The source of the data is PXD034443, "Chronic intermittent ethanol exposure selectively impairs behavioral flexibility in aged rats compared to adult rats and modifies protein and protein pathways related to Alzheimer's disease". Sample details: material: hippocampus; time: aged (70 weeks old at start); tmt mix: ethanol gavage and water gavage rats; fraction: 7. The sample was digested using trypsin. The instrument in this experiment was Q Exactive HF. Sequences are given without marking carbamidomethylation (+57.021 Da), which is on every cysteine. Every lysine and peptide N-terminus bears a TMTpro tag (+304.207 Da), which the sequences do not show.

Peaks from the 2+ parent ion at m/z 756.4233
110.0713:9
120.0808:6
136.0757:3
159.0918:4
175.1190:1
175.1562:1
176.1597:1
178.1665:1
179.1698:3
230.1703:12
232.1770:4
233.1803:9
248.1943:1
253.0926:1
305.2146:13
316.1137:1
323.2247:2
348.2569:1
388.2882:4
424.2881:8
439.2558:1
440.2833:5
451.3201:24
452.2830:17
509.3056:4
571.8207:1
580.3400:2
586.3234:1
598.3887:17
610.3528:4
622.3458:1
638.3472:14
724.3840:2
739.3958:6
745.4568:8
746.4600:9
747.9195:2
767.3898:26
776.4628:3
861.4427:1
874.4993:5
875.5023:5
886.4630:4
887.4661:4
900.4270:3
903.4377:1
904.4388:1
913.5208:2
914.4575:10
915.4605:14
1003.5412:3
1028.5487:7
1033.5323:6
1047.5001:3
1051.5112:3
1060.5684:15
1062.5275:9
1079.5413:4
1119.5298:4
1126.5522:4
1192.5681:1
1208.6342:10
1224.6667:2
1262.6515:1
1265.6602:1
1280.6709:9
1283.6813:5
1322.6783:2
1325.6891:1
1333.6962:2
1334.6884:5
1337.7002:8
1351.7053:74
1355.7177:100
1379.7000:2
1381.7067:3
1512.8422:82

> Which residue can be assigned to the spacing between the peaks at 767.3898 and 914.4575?
The spacing of 147.0677 matches phenylalanine (F), whose residue mass is 147.0684.

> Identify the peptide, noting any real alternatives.
FGEEFFK - 0.99

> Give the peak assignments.
767.3898 is b4, 451.3201 is y1, 598.3887 is y2, 452.2830 is b1, 1060.5684 is y6, 638.3472 is b3, 305.2146 is whole tag, 914.4575 is b5, 424.2881 is a1, 745.4568 is y3, 739.3958 is a4, 120.0808 is imm(F), 874.4993 is y4, 509.3056 is b2, 610.3528 is a3, 886.4630 is a5, 1003.5412 is y5, 316.1137 is int GEE

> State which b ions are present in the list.
b1, b2, b3, b4 and b5.

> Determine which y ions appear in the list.
y1, y2, y3, y4, y5 and y6.